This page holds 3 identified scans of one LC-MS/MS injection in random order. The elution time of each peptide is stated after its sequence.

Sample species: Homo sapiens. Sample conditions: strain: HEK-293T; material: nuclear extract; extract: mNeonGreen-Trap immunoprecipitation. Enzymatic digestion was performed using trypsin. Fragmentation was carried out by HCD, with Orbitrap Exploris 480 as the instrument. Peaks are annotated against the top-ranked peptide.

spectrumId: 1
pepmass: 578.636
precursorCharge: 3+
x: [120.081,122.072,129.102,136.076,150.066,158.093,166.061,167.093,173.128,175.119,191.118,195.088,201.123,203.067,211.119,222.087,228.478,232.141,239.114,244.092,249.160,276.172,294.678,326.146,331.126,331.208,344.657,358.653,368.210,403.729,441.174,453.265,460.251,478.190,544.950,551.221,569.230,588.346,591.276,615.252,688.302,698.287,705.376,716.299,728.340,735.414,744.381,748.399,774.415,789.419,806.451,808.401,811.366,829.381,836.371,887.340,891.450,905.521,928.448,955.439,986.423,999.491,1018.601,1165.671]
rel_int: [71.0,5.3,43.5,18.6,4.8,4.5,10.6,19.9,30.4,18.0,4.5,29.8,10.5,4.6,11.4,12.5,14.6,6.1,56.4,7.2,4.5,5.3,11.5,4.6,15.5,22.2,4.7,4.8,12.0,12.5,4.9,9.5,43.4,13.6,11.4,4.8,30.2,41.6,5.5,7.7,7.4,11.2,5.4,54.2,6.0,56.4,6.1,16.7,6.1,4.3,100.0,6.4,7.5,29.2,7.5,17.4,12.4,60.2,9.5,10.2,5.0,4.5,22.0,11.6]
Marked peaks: y7 at 806.451; imm. F at 120.081; y8 at 905.521; b2 at 239.114; y6 at 735.414; b6 at 716.299; y4 at 460.251; y5 at 588.346; b5 at 569.230; b7 at 829.381; y3 at 331.208; y9 at 1018.601; y1 at 175.119; y13(2+) at 748.399; internal-SDQ at 331.126; internal-SDQF at 478.190; y7(2+) at 403.729; y6(2+) at 368.210; y10 at 1165.671; y5(2+) at 294.678; a2 at 211.119; y14(3+) at 544.950; b6-18 at 698.287; b8 at 928.448; y8(2+) at 453.265; b7-18 at 811.366; a6 at 688.302; internal-DQ at 244.092; y2 at 232.141; internal-FK at 276.172; b4 at 441.174; b5-18 at 551.221; b6(2+) at 358.653; internal-SD at 203.067; b3 at 326.146; y1-17 at 158.093; b9 at 999.491; y7-17 at 789.419
Candidate sequences: {"THSDQFLVAFKEVGR": "secure, 99%"}
Retention time: 53.7 min

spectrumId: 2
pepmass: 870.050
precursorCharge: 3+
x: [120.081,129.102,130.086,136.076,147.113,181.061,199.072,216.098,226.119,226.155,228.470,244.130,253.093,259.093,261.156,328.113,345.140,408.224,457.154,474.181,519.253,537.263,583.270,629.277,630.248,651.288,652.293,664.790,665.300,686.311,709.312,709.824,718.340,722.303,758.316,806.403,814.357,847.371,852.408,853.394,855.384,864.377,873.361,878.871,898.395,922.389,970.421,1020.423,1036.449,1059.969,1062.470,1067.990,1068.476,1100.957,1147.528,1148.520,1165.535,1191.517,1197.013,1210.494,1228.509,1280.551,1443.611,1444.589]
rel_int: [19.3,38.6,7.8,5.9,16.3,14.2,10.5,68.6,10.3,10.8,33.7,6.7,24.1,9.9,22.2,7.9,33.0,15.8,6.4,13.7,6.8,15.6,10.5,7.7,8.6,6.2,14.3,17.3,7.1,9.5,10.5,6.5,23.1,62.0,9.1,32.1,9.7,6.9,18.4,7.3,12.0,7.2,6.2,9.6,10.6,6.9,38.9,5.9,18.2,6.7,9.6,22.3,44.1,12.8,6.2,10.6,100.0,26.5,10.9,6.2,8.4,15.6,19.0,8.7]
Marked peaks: y10 at 1165.535; b2 at 216.098; b12(2+) at 722.303; y9 at 1068.476; b17-17(2+) at 970.421; y1-18 at 129.102; b3 at 345.140; b10 at 1191.517; internal-HD at 253.093; internal-PKDTFE at 718.340; y18(2+) at 1067.990; y2 at 261.156; imm. F at 120.081; b12 at 1443.611; y7 at 852.408; b18(2+) at 1036.449; b11(2+) at 664.790; y1 at 147.113; y3 at 408.224; y11 at 1280.551; y4 at 537.263; y5 at 652.293; b4 at 474.181; b19(2+) at 1100.957; y20(2+) at 1197.013; internal-PK at 226.155; y10-17 at 1148.520; y10(2+) at 583.270; b2-17 at 199.072; y12(2+) at 709.312; internal-EE at 259.093; b7 at 814.357; b15(2+) at 878.871; b9 at 1062.470; b3-17 at 328.113; y1-17 at 130.086; internal-PSESID at 629.277; p-17(3+) at 864.377; b16(2+) at 922.389; y14(2+) at 847.371; y4-18 at 519.253; y2-17 at 244.130; b4-17 at 457.154; y10-18 at 1147.528
Candidate sequences: {"SQEEPKDTFEHDPSESIDEFNK": "secure, 99%"}
Retention time: 48.6 min

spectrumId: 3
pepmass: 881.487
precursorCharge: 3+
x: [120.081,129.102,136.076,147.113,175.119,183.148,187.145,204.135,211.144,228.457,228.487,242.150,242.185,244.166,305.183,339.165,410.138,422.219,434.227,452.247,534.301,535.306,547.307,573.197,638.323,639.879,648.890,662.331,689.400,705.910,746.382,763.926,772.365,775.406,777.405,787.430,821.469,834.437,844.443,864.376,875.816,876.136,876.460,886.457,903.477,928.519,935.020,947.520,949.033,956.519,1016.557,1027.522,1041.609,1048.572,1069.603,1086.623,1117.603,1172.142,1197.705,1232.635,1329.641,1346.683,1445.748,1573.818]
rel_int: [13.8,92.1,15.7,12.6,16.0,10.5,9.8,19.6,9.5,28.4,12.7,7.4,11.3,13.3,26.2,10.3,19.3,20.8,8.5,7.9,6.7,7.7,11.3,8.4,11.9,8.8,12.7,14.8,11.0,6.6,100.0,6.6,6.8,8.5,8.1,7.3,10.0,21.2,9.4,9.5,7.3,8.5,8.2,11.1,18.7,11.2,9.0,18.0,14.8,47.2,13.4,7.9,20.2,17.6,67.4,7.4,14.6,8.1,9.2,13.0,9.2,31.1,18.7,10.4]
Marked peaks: b6 at 746.382; y1-18 at 129.102; b9 at 1069.603; b8 at 956.519; y12 at 1346.683; y3 at 305.183; b7(2+) at 422.219; a9 at 1041.609; y2 at 204.135; y8 at 903.477; y13 at 1445.748; b18(2+) at 1048.572; imm. Y at 136.076; y17(2+) at 949.033; y6 at 662.331; y10 at 1117.603; y9 at 1016.557; y11 at 1232.635; b11(2+) at 648.890; y1 at 147.113; internal-IK at 242.185; y5 at 547.307; a8 at 928.519; y8-17 at 886.457; internal-PL-28 at 183.148; y14 at 1573.818; a2 at 187.145; internal-PL at 211.144; y12-17 at 1329.641; b10 at 1197.705; b11-18(2+) at 639.879; y7 at 775.406; y4 at 434.227; y8(2+) at 452.247; b9(2+) at 535.306; internal-IQ at 242.150; y14(2+) at 787.430; p-17(3+) at 875.816; b4 at 534.301; b12(2+) at 705.910
Candidate sequences: {"TIRYPDPLIKVNDTIQIDLETGK": "secure, 99%"}
Retention time: 73.6 min